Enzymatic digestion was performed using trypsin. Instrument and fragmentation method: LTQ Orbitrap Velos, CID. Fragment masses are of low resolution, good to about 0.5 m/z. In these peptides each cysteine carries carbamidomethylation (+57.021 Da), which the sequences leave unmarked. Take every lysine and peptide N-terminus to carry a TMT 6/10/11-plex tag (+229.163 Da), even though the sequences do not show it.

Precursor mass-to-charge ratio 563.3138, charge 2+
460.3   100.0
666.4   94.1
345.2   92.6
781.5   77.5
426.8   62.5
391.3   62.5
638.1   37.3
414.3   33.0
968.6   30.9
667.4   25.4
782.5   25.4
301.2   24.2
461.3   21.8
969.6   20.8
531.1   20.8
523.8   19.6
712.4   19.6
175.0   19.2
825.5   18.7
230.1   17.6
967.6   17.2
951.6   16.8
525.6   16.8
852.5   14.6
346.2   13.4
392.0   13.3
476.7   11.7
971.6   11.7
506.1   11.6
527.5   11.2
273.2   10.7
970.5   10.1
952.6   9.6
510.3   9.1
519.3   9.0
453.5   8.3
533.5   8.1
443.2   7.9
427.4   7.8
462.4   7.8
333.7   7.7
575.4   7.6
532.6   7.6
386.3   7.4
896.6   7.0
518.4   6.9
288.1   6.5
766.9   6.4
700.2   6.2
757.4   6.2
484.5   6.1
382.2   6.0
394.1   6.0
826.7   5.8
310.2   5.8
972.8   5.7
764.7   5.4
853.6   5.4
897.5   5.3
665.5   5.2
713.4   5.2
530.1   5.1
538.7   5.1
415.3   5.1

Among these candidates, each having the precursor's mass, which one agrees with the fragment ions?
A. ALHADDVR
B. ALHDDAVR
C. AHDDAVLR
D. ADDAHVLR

Result: B, ALHDDAVR. Looking at matched b and y ions, we get 11 for A, 17 for B, 7 for C and 7 for D.

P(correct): 0.99
Matched peaks: 175.0: y1 | 345.2: y3 | 460.3: y4 | 575.4: y5 | 288.1: y5^2 | 712.4: y6 | 825.5: y7 | 301.2: b1 | 414.3: b2 | 666.4: b4 | 781.5: b5 | 391.3: b5^2 | 852.5: b6 | 426.8: b6^2 | 951.6: b7 | 443.2: y4-NH3 | 533.5: b3-H2O | 273.2: a1 | 386.3: a2 | 415.3: b2 13C | 461.3: y4 13C | 667.4: b4 13C | 713.4: y6 13C | 782.5: b5 13C | 826.7: y7 13C | 853.6: b6 13C | 952.6: b7 13C